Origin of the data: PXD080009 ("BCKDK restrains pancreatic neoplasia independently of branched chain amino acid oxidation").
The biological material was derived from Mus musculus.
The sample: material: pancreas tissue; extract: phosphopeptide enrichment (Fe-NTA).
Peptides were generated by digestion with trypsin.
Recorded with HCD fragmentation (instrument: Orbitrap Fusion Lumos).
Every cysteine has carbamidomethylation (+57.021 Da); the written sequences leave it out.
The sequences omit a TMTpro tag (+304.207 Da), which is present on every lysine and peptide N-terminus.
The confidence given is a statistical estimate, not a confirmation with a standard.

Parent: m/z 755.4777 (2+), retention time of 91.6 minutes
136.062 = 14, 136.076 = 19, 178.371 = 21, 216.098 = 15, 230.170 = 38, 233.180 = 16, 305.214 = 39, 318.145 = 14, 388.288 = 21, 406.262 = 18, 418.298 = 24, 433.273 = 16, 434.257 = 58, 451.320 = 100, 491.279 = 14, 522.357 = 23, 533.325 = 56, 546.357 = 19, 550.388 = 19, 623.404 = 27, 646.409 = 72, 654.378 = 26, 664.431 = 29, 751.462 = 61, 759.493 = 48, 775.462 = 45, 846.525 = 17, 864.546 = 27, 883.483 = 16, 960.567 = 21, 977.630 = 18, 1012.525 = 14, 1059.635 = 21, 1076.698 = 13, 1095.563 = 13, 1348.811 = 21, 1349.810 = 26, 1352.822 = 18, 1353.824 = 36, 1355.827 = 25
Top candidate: EVLISNVK [0.99]
Modified residues: only the fixed ones
Formula: C56[13C]14H122N12[15N]4O19
Theoretical neutral mass: 1508.9423 Da
Share of listed intensity explained: 54%
Bond coverage: 7 of 7
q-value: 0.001
Source protein: Carboxypeptidase B (Cpb1, B2RS76)
Position in protein: 89-96
Organism: Mus musculus
Termini: one end was not made by the enzyme
Identified fragments:
451.320 → y1
550.388 → y2
664.431 → y3
751.462 → y4
864.546 → y5
977.630 → y6
1076.698 → y7
434.257 → b1
533.325 → b2
646.409 → b3
759.493 → b4
846.525 → b5
960.567 → b6
1059.635 → b7
406.262 → a1
305.214 → tag ion